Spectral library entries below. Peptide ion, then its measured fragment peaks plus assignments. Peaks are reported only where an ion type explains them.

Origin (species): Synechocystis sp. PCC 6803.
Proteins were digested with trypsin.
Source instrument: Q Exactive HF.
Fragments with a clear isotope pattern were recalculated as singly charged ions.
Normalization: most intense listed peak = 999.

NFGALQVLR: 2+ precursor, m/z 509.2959
(120.081,548) [imm(F)]
(175.119,136) [y1+]
(234.123,815) [a2+]
(242.150,66) [internal-LQ]
(262.118,148) [b2+]
(288.203,87) [y2+]
(319.139,53) [b3+]
(387.271,91) [y3+]
(515.329,230) [y4+]
(628.412,193) [y5+]
(699.451,129) [y6+]
(756.472,999) [y7+]
ID confidence: near certain